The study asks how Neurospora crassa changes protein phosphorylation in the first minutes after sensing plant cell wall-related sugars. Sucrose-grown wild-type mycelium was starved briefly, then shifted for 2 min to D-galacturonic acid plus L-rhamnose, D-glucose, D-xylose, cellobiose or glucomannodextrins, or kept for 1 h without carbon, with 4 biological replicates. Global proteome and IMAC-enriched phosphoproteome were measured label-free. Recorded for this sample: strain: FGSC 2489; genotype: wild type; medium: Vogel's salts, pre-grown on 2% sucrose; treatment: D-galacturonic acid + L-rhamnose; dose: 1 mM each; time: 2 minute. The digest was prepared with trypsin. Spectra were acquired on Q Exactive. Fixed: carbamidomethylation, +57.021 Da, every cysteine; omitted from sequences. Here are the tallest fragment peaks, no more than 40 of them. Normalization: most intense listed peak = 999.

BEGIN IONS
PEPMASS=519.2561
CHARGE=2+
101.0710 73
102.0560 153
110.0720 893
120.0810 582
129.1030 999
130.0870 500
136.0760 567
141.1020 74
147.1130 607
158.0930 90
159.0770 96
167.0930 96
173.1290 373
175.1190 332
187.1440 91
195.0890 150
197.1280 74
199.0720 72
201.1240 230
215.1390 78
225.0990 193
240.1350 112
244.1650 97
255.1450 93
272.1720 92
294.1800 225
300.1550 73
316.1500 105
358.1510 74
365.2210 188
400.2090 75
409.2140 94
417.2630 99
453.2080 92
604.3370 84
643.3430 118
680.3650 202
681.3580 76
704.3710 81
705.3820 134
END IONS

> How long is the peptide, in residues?
It has 9 residues.

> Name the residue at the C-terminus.
K = lysine.

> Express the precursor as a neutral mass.
Computed: 1036.498 Da. Method: (m/z − 1.00728) × 2.

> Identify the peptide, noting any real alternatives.
YGHSLDAFK [0.99]

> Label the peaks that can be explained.
110.0720 (immonium H), 120.0810 (immonium F), 129.1030 (y(1)-H2O), 130.0870 (y(1)-NH3), 136.0760 (immonium Y), 147.1130 (y(1)), 167.0930 (GH-CO internal), 173.1290 (SL-CO internal), 195.0890 (GH internal), 201.1240 (SL internal), 225.0990 (HS internal), 294.1800 (y(2)), 300.1550 (LDA internal), 316.1500 (SLD internal), 358.1510 (b(3)), 365.2210 (y(3)), 400.2090 (y(7)-H2O++), 409.2140 (y(7)++), 453.2080 (HSLD internal), 680.3650 (y(6))

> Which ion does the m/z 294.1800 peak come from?
Peak m/z 294.1800 -> y(2): the last 2 residues (FK), charge 1+.

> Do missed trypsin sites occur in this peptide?
No missed sites.